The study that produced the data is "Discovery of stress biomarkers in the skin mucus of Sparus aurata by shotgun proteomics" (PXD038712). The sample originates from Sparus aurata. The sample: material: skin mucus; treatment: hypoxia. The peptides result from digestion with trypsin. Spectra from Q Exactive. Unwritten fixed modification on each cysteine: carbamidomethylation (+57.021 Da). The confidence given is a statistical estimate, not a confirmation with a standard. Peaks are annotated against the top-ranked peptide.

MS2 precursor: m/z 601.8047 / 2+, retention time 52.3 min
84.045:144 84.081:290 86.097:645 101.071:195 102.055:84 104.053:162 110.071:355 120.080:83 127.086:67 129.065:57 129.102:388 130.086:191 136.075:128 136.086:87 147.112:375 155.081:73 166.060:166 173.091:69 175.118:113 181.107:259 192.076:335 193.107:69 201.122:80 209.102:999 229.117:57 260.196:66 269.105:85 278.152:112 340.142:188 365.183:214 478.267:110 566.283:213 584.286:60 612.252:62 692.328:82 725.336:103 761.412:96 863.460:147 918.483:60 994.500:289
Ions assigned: y1+ +K (147.112); y2+ +M (278.152); y3+ +S (365.183); y4+ +L (478.267); y8+ (863.460); y9+ +M (994.500); y10++ +H (566.283); b2+ +AH (209.102); b3+ +M (340.142); b6+ +NSA (612.252); b7+ +L (725.336); y1-H2O+ (129.102); y1-NH3+ (130.086); a2+ (181.107); int LS (201.122); int HM (269.105); imm(K-NH3) (84.081); imm(L/I) (86.097); imm(M) (104.053); imm(H) (110.071)
Sequences that fit:
- AHMNSALLSMK (prob. 99%)
PTMs: none | Elemental formula: C50H87N15O15S2 | Monoisotopic mass: 1201.5947 Da | Intensity explained: 72% | Bond coverage: 8 of 10 | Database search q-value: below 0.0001 | Protein match: Charged multivesicular body protein 3 (CHMP3, A0A671WB25) | Organism: Sparus aurata | Order not fixed by the main ion series: N4-A6